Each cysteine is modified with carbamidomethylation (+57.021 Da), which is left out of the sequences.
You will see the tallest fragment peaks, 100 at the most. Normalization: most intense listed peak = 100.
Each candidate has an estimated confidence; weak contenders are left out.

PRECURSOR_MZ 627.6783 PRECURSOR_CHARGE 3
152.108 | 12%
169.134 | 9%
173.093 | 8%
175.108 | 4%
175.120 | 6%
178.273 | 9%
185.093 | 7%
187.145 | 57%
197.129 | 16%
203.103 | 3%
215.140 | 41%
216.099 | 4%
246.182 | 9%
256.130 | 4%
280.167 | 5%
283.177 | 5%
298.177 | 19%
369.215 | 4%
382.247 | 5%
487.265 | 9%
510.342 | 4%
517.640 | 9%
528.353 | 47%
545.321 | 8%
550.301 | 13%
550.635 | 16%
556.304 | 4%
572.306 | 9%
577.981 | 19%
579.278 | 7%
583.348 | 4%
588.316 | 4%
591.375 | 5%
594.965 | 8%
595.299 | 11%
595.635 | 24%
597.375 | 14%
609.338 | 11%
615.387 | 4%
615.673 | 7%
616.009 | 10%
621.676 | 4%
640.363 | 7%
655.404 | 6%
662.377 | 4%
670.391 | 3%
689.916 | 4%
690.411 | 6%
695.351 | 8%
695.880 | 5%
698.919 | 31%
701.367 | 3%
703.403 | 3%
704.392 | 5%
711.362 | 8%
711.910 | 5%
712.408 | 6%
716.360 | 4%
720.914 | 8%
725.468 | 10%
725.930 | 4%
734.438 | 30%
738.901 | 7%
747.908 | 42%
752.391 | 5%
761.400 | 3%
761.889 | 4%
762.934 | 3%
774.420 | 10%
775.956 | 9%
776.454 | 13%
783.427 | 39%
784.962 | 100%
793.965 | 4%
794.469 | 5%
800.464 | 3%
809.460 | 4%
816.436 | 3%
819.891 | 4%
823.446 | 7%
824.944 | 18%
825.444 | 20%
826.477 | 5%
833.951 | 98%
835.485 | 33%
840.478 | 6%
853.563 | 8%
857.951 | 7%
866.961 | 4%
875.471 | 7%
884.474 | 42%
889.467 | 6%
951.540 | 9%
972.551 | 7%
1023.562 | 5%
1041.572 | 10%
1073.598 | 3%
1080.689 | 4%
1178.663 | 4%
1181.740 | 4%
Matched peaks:
y2 +VK	246.18
y5 +PGK	528.35
y6 +S[Phospho]	695.35
y7 +K	823.45
y8 +K	951.54
y10 +NI	1178.66
y11^2 +T	640.36
y12^2 +Q	704.39
y13^2 +S	747.91
y14^2 +A	783.43
y15^2 +T	833.95
y15^3	556.30
y16^2 +T	884.47
b2 +LT	215.14
y6-H3PO4	597.38
y7-H3PO4	725.47
y8-H3PO4	853.56
y10-H3PO4	1080.69
y11-H3PO4	1181.74
y11-H3PO4^2	591.38
y12-H3PO4^2	655.40
y12-NH3^2	695.88
y13-H3PO4^2	698.92
y13-H2O^2	738.90
y14-H3PO4^2	734.44
y14-H2O^2	774.42
y15-H3PO4^2	784.96
y15-H2O^2	824.94
y15-NH3^2	825.44
y16-H3PO4^2	835.49
y16-H2O^2	875.47
b2-H2O	197.13
b3-H2O	298.18
b4-H2O	369.22
a2	187.15
precursor-H2O^3	621.68
internal TA	173.09
internal TT-CO	175.11
internal TT-H2O	185.09
internal TT	203.10
internal SQ	216.10
internal PGK	283.18
internal PGKV	382.25
Candidates:
1) LTTASQTNIKKS[Phospho]PGKVK 99%
Modified residues: phosphorylation on S12; Chemical formula: C78H142N23O28P; Calculated mass: 1880.0132 Da; Residues the ladder does not order: N8-I9, P13-K15, V16-K17

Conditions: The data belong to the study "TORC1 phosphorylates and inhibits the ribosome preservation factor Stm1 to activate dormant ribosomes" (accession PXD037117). The study covers Saccharomyces cerevisiae and Homo sapiens. Sample details: extract: phosphopeptides (Fe(III)-IMAC enrichment). Recorded on Orbitrap Fusion Lumos.